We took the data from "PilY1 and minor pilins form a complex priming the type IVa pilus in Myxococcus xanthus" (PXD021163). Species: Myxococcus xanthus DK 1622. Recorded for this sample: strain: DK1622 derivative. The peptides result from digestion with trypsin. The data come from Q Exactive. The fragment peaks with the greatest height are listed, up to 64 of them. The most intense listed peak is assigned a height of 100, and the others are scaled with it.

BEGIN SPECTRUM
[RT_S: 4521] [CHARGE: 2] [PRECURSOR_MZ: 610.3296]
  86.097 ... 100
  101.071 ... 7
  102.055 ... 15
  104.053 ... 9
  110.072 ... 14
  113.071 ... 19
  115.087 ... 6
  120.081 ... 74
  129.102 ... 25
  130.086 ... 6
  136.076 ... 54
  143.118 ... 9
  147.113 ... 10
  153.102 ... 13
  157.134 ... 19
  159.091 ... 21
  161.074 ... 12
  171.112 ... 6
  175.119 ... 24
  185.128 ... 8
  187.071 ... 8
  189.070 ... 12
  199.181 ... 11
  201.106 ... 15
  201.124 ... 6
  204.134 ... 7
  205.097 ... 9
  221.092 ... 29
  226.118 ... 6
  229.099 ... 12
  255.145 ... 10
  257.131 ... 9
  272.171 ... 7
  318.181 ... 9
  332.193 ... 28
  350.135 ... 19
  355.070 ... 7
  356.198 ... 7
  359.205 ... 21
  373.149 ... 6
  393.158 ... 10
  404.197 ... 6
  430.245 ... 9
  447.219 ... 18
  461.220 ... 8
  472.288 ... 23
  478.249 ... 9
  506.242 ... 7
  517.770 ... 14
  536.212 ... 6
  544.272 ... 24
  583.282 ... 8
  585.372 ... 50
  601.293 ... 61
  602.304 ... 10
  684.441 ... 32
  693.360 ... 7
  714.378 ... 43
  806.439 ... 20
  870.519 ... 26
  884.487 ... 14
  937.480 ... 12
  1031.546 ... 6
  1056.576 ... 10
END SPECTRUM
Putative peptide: YGEWVLLSPR 0.99
PTMs: none
Chemical formula: C58H86N14O15
Error: +4.0 ppm
Matched intensity: 40%
Backbone bonds with an ion: 9 of 9
Source protein: Cytochrome c-type biogenesis protein (MXAN_3235, Q1D7D9)
Location: 90-99
Taxon: Myxococcus xanthus
Neutral mass: 1218.645 Da
Residues whose order the peaks leave open: none
Fragment ions: 86.097 -> imm(L/I), 102.055 -> imm(E), 136.076 -> imm(Y), 159.091 -> imm(W), 175.119 -> y1+, 221.092 -> b2+, 255.145 -> y2-NH3+, 272.171 -> y2+, 350.135 -> b3+, 359.205 -> y3+, 373.149 -> GEW internal, 472.288 -> y4+, 536.212 -> b4+, 585.372 -> y5+, 684.441 -> y6+, 870.519 -> y7+, 1056.576 -> y9+